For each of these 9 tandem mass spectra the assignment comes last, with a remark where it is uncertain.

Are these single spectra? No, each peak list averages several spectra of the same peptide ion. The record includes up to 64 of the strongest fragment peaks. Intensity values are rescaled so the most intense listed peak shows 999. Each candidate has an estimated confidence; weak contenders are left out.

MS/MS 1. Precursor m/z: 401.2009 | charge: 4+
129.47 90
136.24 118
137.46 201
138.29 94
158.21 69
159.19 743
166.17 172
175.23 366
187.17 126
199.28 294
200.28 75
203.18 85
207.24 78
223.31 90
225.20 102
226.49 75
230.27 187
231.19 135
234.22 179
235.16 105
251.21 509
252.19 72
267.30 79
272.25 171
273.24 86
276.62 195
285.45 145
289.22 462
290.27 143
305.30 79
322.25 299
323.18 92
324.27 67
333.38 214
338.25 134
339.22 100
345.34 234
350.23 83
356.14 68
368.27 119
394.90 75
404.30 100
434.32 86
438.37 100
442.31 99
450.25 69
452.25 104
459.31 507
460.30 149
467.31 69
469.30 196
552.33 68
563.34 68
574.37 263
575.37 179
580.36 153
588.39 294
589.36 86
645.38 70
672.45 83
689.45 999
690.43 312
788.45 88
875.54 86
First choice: IHSNQFSVTEHFR
Reliability: 99%
Explained peaks:
129.47 90 n/a
136.24 118 n/a
137.46 201 n/a
138.29 94 n/a
158.21 69 y(1)-NH3
159.19 743 n/a
166.17 172 n/a
175.23 366 y(1)
187.17 126 n/a
199.28 294 n/a
200.28 75 n/a
203.18 85 n/a
207.24 78 n/a
223.31 90 a(2)
225.20 102 n/a
226.49 75 n/a
230.27 187 y(3)^2+
231.19 135 n/a
234.22 179 n/a
235.16 105 n/a
251.21 509 b(2)
252.19 72 n/a
267.30 79 n/a
272.25 171 n/a
273.24 86 n/a
276.62 195 n/a
285.45 145 n/a
289.22 462 n/a
290.27 143 n/a
305.30 79 y(2)-NH3
322.25 299 y(2)
323.18 92 n/a
324.27 67 n/a
333.38 214 n/a
338.25 134 b(3)
339.22 100 n/a
345.34 234 y(5)^2+
350.23 83 n/a
356.14 68 n/a
368.27 119 n/a
394.90 75 y(6)^2+
404.30 100 n/a
434.32 86 b(4)-H2O
438.37 100 y(7)^2+
442.31 99 y(3)-NH3
450.25 69 n/a
452.25 104 b(4)
459.31 507 y(3)
460.30 149 y(3) 13C
467.31 69 n/a
469.30 196 n/a
552.33 68 a(5)
563.34 68 n/a
574.37 263 n/a
575.37 179 n/a
580.36 153 b(5)
588.39 294 y(4)
589.36 86 y(4) 13C
645.38 70 n/a
672.45 83 n/a
689.45 999 y(5)
690.43 312 y(5) 13C
788.45 88 y(6)
875.54 86 y(7)

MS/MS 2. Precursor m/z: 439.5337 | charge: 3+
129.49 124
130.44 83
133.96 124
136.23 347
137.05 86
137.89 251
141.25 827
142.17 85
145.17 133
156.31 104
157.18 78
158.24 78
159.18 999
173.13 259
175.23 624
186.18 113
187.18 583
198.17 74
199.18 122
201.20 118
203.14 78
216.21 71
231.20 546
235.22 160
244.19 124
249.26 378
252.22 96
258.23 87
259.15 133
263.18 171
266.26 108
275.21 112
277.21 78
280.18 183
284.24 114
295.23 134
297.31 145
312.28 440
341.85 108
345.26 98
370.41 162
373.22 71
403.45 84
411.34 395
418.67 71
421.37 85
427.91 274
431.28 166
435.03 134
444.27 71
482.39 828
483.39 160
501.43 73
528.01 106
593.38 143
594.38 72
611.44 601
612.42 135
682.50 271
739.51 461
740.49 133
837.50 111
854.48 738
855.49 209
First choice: GEEFN(+0.98)GAEAVHR
Reliability: 99%
Explained peaks:
129.49 124 n/a
130.44 83 n/a
133.96 124 n/a
136.23 347 n/a
137.05 86 n/a
137.89 251 n/a
141.25 827 n/a
142.17 85 n/a
145.17 133 n/a
156.31 104 n/a
157.18 78 n/a
158.24 78 y(1)-NH3
159.18 999 a(2)
173.13 259 n/a
175.23 624 y(1)
186.18 113 n/a
187.18 583 b(2)
198.17 74 n/a
199.18 122 n/a
201.20 118 n/a
203.14 78 n/a
216.21 71 n/a
231.20 546 n/a
235.22 160 n/a
244.19 124 n/a
249.26 378 n/a
252.22 96 n/a
258.23 87 n/a
259.15 133 n/a
263.18 171 n/a
266.26 108 n/a
275.21 112 n/a
277.21 78 n/a
280.18 183 n/a
284.24 114 n/a
295.23 134 y(2)-NH3
297.31 145 n/a
312.28 440 y(2)
341.85 108 y(6)^2+
345.26 98 n/a
370.41 162 y(7)^2+
373.22 71 n/a
403.45 84 n/a
411.34 395 y(3)
418.67 71 n/a
421.37 85 n/a
427.91 274 y(8)^2+
431.28 166 n/a
435.03 134 n/a
444.27 71 n/a
482.39 828 y(4)
483.39 160 y(4) 13C
501.43 73 y(9)^2+
528.01 106 n/a
593.38 143 y(5)-H2O
594.38 72 n/a
611.44 601 y(5)
612.42 135 y(5) 13C
682.50 271 y(6)
739.51 461 y(7)
740.49 133 y(7) 13C
837.50 111 y(8)-NH3
854.48 738 y(8)
855.49 209 y(8) 13C

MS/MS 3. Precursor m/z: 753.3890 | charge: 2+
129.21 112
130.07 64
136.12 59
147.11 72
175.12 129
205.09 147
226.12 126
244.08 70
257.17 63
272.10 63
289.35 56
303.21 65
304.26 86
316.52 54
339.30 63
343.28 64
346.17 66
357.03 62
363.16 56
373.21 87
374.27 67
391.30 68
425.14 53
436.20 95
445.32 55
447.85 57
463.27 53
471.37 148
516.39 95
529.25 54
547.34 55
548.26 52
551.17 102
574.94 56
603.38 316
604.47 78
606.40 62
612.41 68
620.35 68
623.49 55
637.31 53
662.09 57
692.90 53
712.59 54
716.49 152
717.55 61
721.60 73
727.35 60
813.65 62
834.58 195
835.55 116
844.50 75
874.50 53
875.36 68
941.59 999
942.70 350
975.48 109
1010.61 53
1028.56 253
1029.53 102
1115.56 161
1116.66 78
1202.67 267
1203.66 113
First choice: FGVSSSPQISAAAQR
Reliability: 99%
Explained peaks:
129.21 112 n/a
130.07 64 n/a
136.12 59 n/a
147.11 72 n/a
175.12 129 y(1)
205.09 147 b(2)
226.12 126 n/a
244.08 70 n/a
257.17 63 n/a
272.10 63 n/a
289.35 56 n/a
303.21 65 y(2)
304.26 86 b(3)
316.52 54 n/a
339.30 63 n/a
343.28 64 n/a
346.17 66 n/a
357.03 62 n/a
363.16 56 a(4)
373.21 87 b(4)-H2O
374.27 67 n/a
391.30 68 b(4)
425.14 53 n/a
436.20 95 n/a
445.32 55 y(4)
447.85 57 n/a
463.27 53 n/a
471.37 148 y(9)^2+
516.39 95 y(5)
529.25 54 n/a
547.34 55 b(6)-H2O
548.26 52 n/a
551.17 102 n/a
574.94 56 n/a
603.38 316 y(6)
604.47 78 y(6) 13C
606.40 62 n/a
612.41 68 n/a
620.35 68 n/a
623.49 55 n/a
637.31 53 n/a
662.09 57 n/a
692.90 53 n/a
712.59 54 n/a
716.49 152 y(7)
717.55 61 y(7) 13C
721.60 73 n/a
727.35 60 n/a
813.65 62 n/a
834.58 195 n/a
835.55 116 n/a
844.50 75 y(8)
874.50 53 n/a
875.36 68 n/a
941.59 999 y(9)
942.70 350 y(9) 13C
975.48 109 n/a
1010.61 53 y(10)-H2O
1028.56 253 y(10)
1029.53 102 y(10) 13C
1115.56 161 y(11) or b(12)-NH3
1116.66 78 n/a
1202.67 267 y(12)
1203.66 113 b(13)

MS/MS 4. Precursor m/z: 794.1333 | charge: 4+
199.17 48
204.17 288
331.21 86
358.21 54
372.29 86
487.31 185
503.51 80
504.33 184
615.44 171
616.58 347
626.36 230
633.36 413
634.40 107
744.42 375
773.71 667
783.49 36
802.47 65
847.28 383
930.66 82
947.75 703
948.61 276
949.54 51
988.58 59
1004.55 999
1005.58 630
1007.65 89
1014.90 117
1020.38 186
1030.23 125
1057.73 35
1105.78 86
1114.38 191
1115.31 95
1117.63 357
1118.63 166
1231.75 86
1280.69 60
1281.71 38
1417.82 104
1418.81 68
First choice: KFESFRPLPEWQFNSYLGWQEQGDGK
Reliability: 90%
Explained peaks:
199.17 48 n/a
204.17 288 y(2)
331.21 86 n/a
358.21 54 y(4)-H2O
372.29 86 n/a
487.31 185 y(5)-NH3
503.51 80 b(8)^2+
504.33 184 y(5)
615.44 171 y(6)-H2O
616.58 347 b(10)^2+
626.36 230 n/a
633.36 413 y(6)
634.40 107 y(6) 13C
744.42 375 y(7)-NH3
773.71 667 b(12)^2+
783.49 36 n/a
802.47 65 n/a
847.28 383 b(13)^2+
930.66 82 n/a
947.75 703 b(15)^2+
948.61 276 n/a
949.54 51 n/a
988.58 59 b(8)-NH3
1004.55 999 y(9)
1005.58 630 n/a
1007.65 89 n/a
1014.90 117 n/a
1020.38 186 b(16)-H2O^2+ or b(16)-NH3^2+
1030.23 125 n/a
1057.73 35 n/a
1105.78 86 n/a
1114.38 191 b(18)^2+
1115.31 95 n/a
1117.63 357 y(10)
1118.63 166 y(10) 13C
1231.75 86 b(10)
1280.69 60 y(11)
1281.71 38 y(11) 13C
1417.82 104 b(11)
1418.81 68 b(11) 13C

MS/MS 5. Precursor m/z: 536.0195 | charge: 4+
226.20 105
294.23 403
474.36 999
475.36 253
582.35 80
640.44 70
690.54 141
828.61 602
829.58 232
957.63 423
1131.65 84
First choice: FYVGHAAWDHEQLLGEIR
Reliability: 60%
Alternatives: anything else (confidence 40%)
Explained peaks:
226.20 105 n/a
294.23 403 y(5)^2+
474.36 999 y(4)
475.36 253 y(4) 13C
582.35 80 n/a
640.44 70 n/a
690.54 141 n/a
828.61 602 y(7)
829.58 232 y(7) 13C
957.63 423 y(8)
1131.65 84 n/a

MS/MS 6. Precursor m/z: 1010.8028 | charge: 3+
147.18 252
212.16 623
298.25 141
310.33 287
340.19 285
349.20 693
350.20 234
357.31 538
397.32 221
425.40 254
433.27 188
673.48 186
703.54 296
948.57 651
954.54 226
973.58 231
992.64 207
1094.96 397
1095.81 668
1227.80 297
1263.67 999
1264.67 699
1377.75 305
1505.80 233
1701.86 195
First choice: GYQEVLSPNIYNM(+15.99)QLWETSGHAAN(+0.98)YK
Reliability: 25%
Alternatives: GYQEVLSPNIYNM(+15.99)Q(+0.98)LWETSGHAANYK (confidence 25%); GYQEVLSPNIYN(+0.98)M(+15.99)QLWETSGHAANYK (confidence 20%); GYQEVLSPN(+0.98)IYNM(+15.99)QLWETSGHAANYK (confidence 15%); anything else (confidence 15%)
The site of the modification is ambiguous.
Explained peaks for the first candidate:
147.18 252 y(1)
212.16 623 n/a
298.25 141 n/a
310.33 287 y(2)
340.19 285 n/a
349.20 693 b(3)
350.20 234 b(3) 13C
357.31 538 n/a
397.32 221 n/a
425.40 254 y(3)
433.27 188 n/a
673.48 186 b(6)-NH3
703.54 296 n/a
948.57 651 n/a
954.54 226 n/a
973.58 231 n/a
992.64 207 n/a
1094.96 397 n/a
1095.81 668 n/a
1227.80 297 y(21)^2+
1263.67 999 n/a
1264.67 699 y(11) or b(11)
1377.75 305 y(12)
1505.80 233 y(13)
1701.86 195 n/a

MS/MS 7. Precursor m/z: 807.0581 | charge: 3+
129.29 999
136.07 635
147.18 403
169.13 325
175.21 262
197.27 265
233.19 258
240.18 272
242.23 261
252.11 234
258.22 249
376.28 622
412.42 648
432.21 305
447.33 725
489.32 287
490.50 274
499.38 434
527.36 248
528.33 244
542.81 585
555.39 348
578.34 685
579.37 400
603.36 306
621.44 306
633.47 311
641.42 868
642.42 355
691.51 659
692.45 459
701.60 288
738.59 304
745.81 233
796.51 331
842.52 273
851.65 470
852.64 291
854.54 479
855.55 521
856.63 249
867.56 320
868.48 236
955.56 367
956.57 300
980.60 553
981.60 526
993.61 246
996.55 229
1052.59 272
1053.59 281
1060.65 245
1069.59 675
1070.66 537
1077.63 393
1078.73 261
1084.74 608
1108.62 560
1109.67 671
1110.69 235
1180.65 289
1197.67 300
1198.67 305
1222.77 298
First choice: IFEHNPLEQ(+0.98)LQNTYLMANDK
Reliability: 60%
Alternatives: IFEHN(+0.98)PLEQLQNTYLMANDK (confidence 20%); IFEHNPLEQLQN(+0.98)TYLMANDK (confidence 10%)
The site of the modification is ambiguous.
Explained peaks for the first candidate:
129.29 999 n/a
136.07 635 Y immonium
147.18 403 y(1)
169.13 325 n/a
175.21 262 n/a
197.27 265 n/a
233.19 258 a(2)
240.18 272 n/a
242.23 261 n/a
252.11 234 n/a
258.22 249 n/a
376.28 622 y(3)
412.42 648 n/a
432.21 305 n/a
447.33 725 y(4)
489.32 287 n/a
490.50 274 n/a
499.38 434 n/a
527.36 248 b(4)
528.33 244 n/a
542.81 585 n/a
555.39 348 b(9)^2+
578.34 685 y(5)
579.37 400 n/a
603.36 306 n/a
621.44 306 n/a
633.47 311 n/a
641.42 868 b(5)
642.42 355 b(5) 13C
691.51 659 y(6)
692.45 459 n/a
701.60 288 n/a
738.59 304 b(6)
745.81 233 n/a
796.51 331 n/a
842.52 273 n/a
851.65 470 b(7)
852.64 291 b(7) 13C
854.54 479 y(7)
855.55 521 n/a
856.63 249 n/a
867.56 320 n/a
868.48 236 n/a
955.56 367 y(8)
956.57 300 n/a
980.60 553 b(8)
981.60 526 n/a
993.61 246 n/a
996.55 229 n/a
1052.59 272 y(9)-NH3
1053.59 281 n/a
1060.65 245 n/a
1069.59 675 y(9)
1070.66 537 y(9) 13C
1077.63 393 n/a
1078.73 261 n/a
1084.74 608 n/a
1108.62 560 n/a
1109.67 671 b(9)
1110.69 235 b(9) 13C
1180.65 289 y(10)-NH3
1197.67 300 y(10)
1198.67 305 n/a
1222.77 298 b(10)

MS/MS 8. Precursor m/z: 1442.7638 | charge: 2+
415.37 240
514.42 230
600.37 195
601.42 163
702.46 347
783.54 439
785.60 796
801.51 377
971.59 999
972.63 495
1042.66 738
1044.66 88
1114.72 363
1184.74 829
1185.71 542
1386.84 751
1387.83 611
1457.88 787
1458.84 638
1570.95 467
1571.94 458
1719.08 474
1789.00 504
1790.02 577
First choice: IAETTDVAPVVAFLASDAAAWVNGQVIR
Reliability: 90%
Explained peaks:
415.37 240 b(4)
514.42 230 n/a
600.37 195 n/a
601.42 163 n/a
702.46 347 a(7)
783.54 439 b(8)-H2O
785.60 796 y(7)
801.51 377 b(8)
971.59 999 y(8)
972.63 495 y(8) 13C
1042.66 738 y(9)
1044.66 88 n/a
1114.72 363 n/a
1184.74 829 y(11)
1185.71 542 y(11) 13C
1386.84 751 y(13)
1387.83 611 y(13) 13C
1457.88 787 y(14)
1458.84 638 y(14) 13C
1570.95 467 y(15)
1571.94 458 y(15) 13C
1719.08 474 n/a
1789.00 504 y(17)
1790.02 577 y(17) 13C

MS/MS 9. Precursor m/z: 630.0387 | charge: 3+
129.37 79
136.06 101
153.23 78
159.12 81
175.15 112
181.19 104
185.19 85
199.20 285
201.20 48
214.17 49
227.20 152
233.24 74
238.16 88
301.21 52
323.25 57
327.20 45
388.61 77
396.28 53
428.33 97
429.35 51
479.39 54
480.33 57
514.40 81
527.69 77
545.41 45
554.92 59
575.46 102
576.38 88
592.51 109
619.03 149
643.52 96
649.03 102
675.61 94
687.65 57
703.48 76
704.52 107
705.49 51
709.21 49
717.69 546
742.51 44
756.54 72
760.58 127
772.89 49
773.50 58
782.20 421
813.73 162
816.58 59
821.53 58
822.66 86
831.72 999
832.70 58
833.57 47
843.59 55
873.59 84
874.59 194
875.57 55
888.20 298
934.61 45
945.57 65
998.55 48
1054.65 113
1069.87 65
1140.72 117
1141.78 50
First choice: ILVEHRPAETVEILLR
Reliability: 99%
Explained peaks:
129.37 79 n/a
136.06 101 n/a
153.23 78 n/a
159.12 81 n/a
175.15 112 y(1)
181.19 104 n/a
185.19 85 n/a
199.20 285 a(2)
201.20 48 y(3)^2+
214.17 49 n/a
227.20 152 b(2)
233.24 74 n/a
238.16 88 n/a
301.21 52 n/a
323.25 57 n/a
327.20 45 n/a
388.61 77 n/a
396.28 53 n/a
428.33 97 n/a
429.35 51 n/a
479.39 54 n/a
480.33 57 n/a
514.40 81 y(4)
527.69 77 n/a
545.41 45 n/a
554.92 59 n/a
575.46 102 n/a
576.38 88 n/a
592.51 109 b(5) or y(15)^3+
619.03 149 n/a
643.52 96 y(5)
649.03 102 y(11)^2+
675.61 94 n/a
687.65 57 n/a
703.48 76 n/a
704.52 107 n/a
705.49 51 n/a
709.21 49 n/a
717.69 546 y(12)^2+
742.51 44 y(6)
756.54 72 n/a
760.58 127 n/a
772.89 49 n/a
773.50 58 n/a
782.20 421 y(13)^2+
813.73 162 n/a
816.58 59 n/a
821.53 58 n/a
822.66 86 y(14)-H2O^2+
831.72 999 y(14)^2+
832.70 58 n/a
833.57 47 n/a
843.59 55 y(7)
873.59 84 n/a
874.59 194 n/a
875.57 55 n/a
888.20 298 y(15)^2+
934.61 45 n/a
945.57 65 n/a
998.55 48 n/a
1054.65 113 n/a
1069.87 65 n/a
1140.72 117 y(10)
1141.78 50 y(10) 13C

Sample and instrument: Sampled organism(s): Zea mays. Method used for fragmentation: HCD. Expect fragment mass errors of up to 0.5 m/z.